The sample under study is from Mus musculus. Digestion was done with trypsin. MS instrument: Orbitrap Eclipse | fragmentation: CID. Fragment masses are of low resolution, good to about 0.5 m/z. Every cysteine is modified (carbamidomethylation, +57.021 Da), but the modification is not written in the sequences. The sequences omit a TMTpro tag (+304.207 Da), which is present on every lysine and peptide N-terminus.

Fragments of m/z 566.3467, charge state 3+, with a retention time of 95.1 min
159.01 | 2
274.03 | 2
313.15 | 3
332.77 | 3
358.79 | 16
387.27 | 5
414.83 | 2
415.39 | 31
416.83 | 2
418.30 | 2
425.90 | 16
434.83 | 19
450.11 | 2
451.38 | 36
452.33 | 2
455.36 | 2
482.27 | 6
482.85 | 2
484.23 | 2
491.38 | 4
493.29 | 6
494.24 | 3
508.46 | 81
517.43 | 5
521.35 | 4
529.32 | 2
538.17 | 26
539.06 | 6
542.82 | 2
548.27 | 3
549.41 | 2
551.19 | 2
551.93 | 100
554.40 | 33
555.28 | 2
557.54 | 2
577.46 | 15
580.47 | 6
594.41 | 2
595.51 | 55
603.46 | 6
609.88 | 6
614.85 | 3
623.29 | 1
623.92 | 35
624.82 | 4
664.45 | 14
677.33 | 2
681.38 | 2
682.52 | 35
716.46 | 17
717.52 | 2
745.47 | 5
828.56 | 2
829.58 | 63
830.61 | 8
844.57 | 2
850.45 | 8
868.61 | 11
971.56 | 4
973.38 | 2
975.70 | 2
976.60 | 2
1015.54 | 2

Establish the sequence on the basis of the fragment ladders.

With a charge of 3+, the precursor at m/z 566.3467 amounts to 1696.018 Da as a neutral molecule.

y fragments, read from the C-terminus, starting with one water and one proton (19.018):
y1 451.38: +432.36 = K(+304.21)
y2 538.17: +86.79 = S
y3 595.51: +57.34 = G
y4 682.52: +87.01 = S
y5 868.61: +186.09 = W
Delta mass, final y ion to intact peptide (MH+): 828.42 = an unread stretch

b ions: N-terminus first, starting mass one proton (1.007):
b ion 603.46: +602.45 = an unread stretch
b ion 716.46: +113.00 = L/I
b ion 829.58: +113.12 = L/I
b ion 1015.54: +185.96 = W

These singly charged ions give only part of the sequence: [gap 602.45]LLWSGSK. Mass does not tell L from I, so L stands for either.

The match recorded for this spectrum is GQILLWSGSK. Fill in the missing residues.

602.45: [TMTpro]-GQI, 602.371 by calculation
Calculated mass 1696.017 Da; observed 1696.018 Da.

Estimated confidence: 0.99
Fragment annotation:
159.01 Imm-W
358.79 b4++
415.39 b5++
425.90 y5-H2O++
434.83 y5++
451.38 y1+
452.33 y1+ iso1
491.38 y6++
508.46 b6++
521.35 y2-NH3+
538.17 y2+
539.06 y2+ iso1
551.93 b7++
577.46 y3-H2O+
580.47 b8++
595.51 y3+
603.46 b3+
623.92 b9++
664.45 y4-H2O+
682.52 y4+
716.46 b4+
717.52 b4+ iso1
829.58 b5+
830.61 b5+ iso1
868.61 y5+
1015.54 b6+